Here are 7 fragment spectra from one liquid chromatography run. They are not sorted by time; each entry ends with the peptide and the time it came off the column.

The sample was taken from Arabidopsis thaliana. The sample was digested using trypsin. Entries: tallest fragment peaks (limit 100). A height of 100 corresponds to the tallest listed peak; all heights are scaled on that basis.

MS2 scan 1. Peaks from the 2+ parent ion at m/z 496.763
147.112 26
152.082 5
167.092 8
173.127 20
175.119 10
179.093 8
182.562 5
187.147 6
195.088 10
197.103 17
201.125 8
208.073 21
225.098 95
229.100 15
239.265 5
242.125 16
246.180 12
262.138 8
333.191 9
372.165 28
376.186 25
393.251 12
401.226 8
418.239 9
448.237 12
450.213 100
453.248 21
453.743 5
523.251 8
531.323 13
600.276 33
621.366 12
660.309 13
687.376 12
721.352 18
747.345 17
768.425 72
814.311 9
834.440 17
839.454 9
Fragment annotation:
y1 +K	147.112
y2 +V	246.180
y3 +F	393.251
y5 +LD	621.366
y6 +F	768.425
y7++ +H	453.248
b2 +SH	225.098
b3 +F	372.165
b5 +LD	600.276
b6 +F	747.345
a2	197.103
int. FLD	376.186
int. FLDF	523.251
ID: SHFLDFVK, probability 99%
tR = 39.0 min

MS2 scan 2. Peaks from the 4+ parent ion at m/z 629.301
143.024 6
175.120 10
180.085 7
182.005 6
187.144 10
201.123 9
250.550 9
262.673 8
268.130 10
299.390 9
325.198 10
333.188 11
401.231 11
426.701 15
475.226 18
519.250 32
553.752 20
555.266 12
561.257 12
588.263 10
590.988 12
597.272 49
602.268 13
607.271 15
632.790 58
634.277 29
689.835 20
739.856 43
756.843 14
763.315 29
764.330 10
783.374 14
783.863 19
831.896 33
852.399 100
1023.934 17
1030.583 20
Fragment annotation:
y1 +R	175.120
y3 +SA	333.188
y5 +AD	519.250
y6 +D	634.277
y7 +E	763.315
y10++ +SQK	553.752
y11++ +S	597.272
y12++ +A	632.790
y14++ +TL	739.856
y15++ +S	783.374
y16++ +P	831.896
b3 +APR	325.198
b7	852.399
b7++	426.701
b8++ +P	475.226
y11-H2O++	588.263
ID: APRPWEDPSTLASSQKEDADSAR, probability 99%
tR = 35.6 min

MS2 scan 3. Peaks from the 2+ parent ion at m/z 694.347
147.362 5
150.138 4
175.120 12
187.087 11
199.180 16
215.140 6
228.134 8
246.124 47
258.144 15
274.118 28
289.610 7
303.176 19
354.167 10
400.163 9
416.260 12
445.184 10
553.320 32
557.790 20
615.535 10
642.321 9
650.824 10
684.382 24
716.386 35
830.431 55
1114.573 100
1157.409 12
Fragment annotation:
y1 +R	175.120
y2 +Q	303.176
y3 +L	416.260
y4 +H	553.320
y5 +Y	716.386
y6 +N	830.431
y9 +GNI	1114.573
y9++	557.790
y10++ +W	650.824
b2 +SW	274.118
b4 +GN	445.184
y10-NH3++	642.321
a2	246.124
int. NI	228.134
ID: SWGNINYHLQR, probability 99%
tR = 37.2 min

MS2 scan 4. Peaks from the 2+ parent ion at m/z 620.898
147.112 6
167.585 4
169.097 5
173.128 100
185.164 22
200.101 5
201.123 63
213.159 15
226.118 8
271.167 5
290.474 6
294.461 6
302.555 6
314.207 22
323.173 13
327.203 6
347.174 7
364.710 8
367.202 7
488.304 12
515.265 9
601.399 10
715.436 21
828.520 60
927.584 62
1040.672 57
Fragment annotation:
y1 +K	147.112
y4 +ELV	488.304
y5 +L	601.399
y6 +N	715.436
y7 +L	828.520
y8 +V	927.584
y9 +I	1040.672
b2 +TV	201.123
b3 +I	314.207
a2	173.128
int. VI-CO	185.164
int. VI	213.159
int. VLN	327.203
ID: TVIVLNLELVK, probability 99%
tR = 47.8 min

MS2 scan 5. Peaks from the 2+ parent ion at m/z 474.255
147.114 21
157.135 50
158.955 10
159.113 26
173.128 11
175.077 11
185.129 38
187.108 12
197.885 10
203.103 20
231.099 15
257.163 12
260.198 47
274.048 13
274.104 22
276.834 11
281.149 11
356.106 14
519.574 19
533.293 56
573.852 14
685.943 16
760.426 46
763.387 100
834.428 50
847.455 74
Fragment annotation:
y1 +K	147.114
y2 +L	260.198
y5 +TGD	533.293
y7 +TE	763.387
y8 +A	834.428
b2 +LA	185.129
a2	157.135
int. TE-CO	203.103
int. TE	231.099
int. TGD	274.104
ID: LATETGDLK, probability 98%
tR = 21.4 min

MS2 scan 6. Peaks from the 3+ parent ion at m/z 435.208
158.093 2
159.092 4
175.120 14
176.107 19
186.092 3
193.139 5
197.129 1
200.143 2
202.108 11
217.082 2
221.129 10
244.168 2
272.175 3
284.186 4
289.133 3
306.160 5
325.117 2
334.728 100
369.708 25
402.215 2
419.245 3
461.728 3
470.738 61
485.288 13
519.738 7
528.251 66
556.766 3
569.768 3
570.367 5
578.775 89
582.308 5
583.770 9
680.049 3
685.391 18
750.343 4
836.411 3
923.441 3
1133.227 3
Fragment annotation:
y1 +R	175.120
y2 +M	306.160
y3 +I	419.245
y4 +Y	582.308
y5++ +R	369.708
y7++ +SD	470.738
y8++ +D	528.251
y9++ +T	578.775
y1-NH3	158.093
y2-NH3	289.133
y3-NH3	402.215
y6-NH3	836.411
y7-NH3	923.441
y7-H2O++	461.728
y8-NH3++	519.738
y9-H2O++	569.768
a2	221.129
int. TD	217.082
ID: FTDSDRYIMR, probability 99%
tR = 31.0 min

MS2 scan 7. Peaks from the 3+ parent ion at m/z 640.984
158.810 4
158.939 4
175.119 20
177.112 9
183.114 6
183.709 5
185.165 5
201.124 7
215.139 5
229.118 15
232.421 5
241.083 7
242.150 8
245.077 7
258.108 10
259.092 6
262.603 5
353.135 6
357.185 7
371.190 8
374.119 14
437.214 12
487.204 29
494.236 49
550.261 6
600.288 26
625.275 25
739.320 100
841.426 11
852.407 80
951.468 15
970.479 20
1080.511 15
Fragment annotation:
y1 +R	175.119
y3 +FD	437.214
y4 +G	494.236
y5 +M	625.275
y6 +N	739.320
y7 +I	852.407
y8 +V	951.468
y9 +E	1080.511
b2 +ID	229.118
b4 +EE	487.204
b5 +I	600.288
b7 +LQ	841.426
b8 +E	970.479
a2	201.124
int. EE-H2O	241.083
int. LQ	242.150
int. DE	245.077
int. QE	258.108
int. EE	259.092
int. LQE	371.190
int. DEE	374.119
ID: IDEEILQEVINMGFDR, probability 99%
tR = 53.2 min